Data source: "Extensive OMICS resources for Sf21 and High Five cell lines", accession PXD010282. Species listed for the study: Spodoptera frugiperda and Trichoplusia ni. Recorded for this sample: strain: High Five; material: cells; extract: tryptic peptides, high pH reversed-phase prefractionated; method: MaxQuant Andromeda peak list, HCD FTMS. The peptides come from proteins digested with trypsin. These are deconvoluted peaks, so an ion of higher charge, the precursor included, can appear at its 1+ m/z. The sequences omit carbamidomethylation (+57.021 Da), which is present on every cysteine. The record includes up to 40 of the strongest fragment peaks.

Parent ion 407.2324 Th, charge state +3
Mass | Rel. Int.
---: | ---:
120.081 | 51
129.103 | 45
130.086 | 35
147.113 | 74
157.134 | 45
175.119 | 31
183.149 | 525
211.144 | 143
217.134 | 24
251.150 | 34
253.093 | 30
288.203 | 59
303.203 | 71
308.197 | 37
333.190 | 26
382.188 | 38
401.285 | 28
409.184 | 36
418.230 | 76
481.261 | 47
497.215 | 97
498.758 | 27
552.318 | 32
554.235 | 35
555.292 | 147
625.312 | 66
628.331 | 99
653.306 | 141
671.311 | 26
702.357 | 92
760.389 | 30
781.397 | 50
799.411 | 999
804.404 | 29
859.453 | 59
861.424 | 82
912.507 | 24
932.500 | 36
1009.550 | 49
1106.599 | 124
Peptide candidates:
* LPPIPFHDGVK (0.99)
Mods: none
Monoisotopic mass: 1218.6761 Da
Precursor error: -0.6 ppm
Cleavages seen: 9 of 10
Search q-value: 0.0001
Residues whose order the peaks leave open: G9-V10
Assignments:
mz,ion
799.411,y7
183.149,a2
555.292,y5
211.144,b2
653.306,int(PFHDGV)
1106.599,y10
497.215,int(PFHD)
702.357,y6
418.230,y4
147.113,y1
303.203,y3
120.081,immonium F
781.397,y7-H2O
1009.550,y9
129.103,y1-H2O
382.188,int(PFH)
308.197,b3
409.184,int(HDGV)
130.086,y1-NH3
554.235,int(PFHDG)
552.318,int(PPIPF)
253.093,int(HD)